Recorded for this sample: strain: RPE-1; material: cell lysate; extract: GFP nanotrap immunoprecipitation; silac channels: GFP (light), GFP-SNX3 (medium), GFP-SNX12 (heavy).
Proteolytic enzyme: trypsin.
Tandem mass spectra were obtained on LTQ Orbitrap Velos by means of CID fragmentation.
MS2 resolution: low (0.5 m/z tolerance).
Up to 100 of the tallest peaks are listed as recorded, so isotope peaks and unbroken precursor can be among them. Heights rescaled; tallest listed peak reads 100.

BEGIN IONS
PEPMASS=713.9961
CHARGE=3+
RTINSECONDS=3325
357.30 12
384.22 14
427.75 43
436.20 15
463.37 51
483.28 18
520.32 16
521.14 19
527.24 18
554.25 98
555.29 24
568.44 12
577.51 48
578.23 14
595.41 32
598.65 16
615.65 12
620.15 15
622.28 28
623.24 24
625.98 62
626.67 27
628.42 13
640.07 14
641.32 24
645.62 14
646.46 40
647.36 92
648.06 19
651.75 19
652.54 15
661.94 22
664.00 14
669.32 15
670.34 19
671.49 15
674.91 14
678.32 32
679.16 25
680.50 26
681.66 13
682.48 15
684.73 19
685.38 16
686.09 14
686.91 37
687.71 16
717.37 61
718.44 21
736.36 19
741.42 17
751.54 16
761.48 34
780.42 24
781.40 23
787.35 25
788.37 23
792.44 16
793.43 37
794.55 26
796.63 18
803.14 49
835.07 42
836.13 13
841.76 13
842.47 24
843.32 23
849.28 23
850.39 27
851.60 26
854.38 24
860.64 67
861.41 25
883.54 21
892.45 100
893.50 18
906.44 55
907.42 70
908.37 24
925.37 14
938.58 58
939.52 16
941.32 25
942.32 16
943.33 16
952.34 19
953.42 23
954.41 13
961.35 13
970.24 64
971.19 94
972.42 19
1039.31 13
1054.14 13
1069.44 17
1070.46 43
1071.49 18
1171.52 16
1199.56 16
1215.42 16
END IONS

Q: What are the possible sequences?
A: SLGVDM(ox)DDK(+8)DDAHYAVQAR(+10) (99%)

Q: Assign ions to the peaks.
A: 892.45 = y15 2+, 554.25 = y5, 647.36 = y17 3+, 907.42 = y8-H2O, 970.24 = y17 2+, 717.37 = y6, 463.37 = y8 2+, 427.75 = y7 2+, 835.07 = y14 2+, 646.46 = y11 2+, 761.48 = y13 2+, 595.41 = y15 3+, 908.37 = y8-H2O 13C, 555.29 = y5 13C, 854.38 = y7, 849.28 = b8, 718.44 = y6 13C, 483.28 = y4, 1215.42 = b11, 925.37 = y8, 384.22 = y3, 578.23 = y10 2+, 357.30 = b4